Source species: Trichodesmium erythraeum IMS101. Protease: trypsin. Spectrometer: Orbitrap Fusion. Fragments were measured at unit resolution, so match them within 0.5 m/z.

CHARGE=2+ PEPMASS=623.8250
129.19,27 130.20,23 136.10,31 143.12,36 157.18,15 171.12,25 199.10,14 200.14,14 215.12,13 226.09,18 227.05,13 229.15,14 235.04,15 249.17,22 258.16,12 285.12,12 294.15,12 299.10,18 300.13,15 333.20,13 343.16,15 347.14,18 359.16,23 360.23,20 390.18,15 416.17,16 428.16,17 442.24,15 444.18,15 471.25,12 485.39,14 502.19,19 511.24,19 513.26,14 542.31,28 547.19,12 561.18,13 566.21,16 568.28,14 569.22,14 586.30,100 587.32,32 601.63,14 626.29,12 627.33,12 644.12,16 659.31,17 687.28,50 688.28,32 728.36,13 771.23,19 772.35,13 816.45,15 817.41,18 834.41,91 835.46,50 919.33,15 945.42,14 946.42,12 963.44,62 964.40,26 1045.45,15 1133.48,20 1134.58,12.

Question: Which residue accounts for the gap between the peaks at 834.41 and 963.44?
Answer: Here the gap is 129.03, a match for glutamate (E) with its residue mass of 129.04.

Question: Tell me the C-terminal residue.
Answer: That is arginine (R).

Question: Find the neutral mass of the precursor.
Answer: From (m/z − 1.00728) × 2 we get 1245.635 Da.

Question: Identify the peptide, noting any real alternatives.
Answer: LGIEFTPENAR
Chance of being right: 99%
Lower-ranked matches: none

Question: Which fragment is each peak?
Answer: 586.30 [y5] | 834.41 [y7] | 963.44 [y8] | 687.28 [y6] | 835.46 [y7 iso1] | 143.12 [a2] | 587.32 [y5 iso1] | 542.31 [b5-H2O] | 964.40 [y8 iso1] | 171.12 [b2] | 360.23 [y3] | 1133.48 [y10] | 817.41 [y7-NH3] | 816.45 [y7-H2O] | 343.16 [y3-NH3] | 157.18 [y1-H2O] | 229.15 [y2-NH3] | 945.42 [y8-H2O] | 568.28 [y5-H2O] | 471.25 [y4-H2O] | 1134.58 [y10 iso1]

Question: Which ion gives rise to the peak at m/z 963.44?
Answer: It is y8 at m/z 963.44: the last 8 residues (EFTPENAR), charge 1+.

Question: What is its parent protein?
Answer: magnesium chelatase (Tery_0866, Q117Q2), residues 729 to 739.